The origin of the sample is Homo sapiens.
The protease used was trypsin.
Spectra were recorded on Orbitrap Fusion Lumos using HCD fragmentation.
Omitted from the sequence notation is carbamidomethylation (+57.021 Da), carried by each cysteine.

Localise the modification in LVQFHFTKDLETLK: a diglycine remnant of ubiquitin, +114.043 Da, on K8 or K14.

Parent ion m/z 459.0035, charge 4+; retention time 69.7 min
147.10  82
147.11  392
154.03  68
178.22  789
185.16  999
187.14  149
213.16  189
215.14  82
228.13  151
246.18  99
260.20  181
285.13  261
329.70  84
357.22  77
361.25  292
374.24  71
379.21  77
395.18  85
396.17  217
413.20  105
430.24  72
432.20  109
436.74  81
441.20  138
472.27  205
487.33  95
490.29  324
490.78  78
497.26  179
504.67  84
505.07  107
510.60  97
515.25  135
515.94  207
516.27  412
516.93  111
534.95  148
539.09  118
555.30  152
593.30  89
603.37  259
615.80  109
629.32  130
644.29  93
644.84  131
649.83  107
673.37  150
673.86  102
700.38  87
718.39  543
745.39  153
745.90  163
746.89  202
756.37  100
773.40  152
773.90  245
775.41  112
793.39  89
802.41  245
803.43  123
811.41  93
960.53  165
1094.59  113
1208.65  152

With the modification at K8, the peptide reads LVQFHFTK(gg)DLETLK. Ion evidence (y_1 at 147.11, y_4 at 490.29 and y_6 at 718.39) fits K8, not K14.

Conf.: 0.99
Explained peaks: {"y_1": 147.11, "a_2": 185.16, "b_2": 213.16, "y_2": 260.20, "y_3": 361.25, "QFH internal": 413.20, "FHF internal": 432.20, "y_4-H2O": 472.27, "y_4": 490.29, "y_5": 603.37, "y_10 2+": 673.37, "y_6-H2O": 700.38, "y_6": 718.39, "y_11 2+": 746.89, "y_12-NH3 2+": 802.41, "y_7": 960.53, "y_9": 1208.65}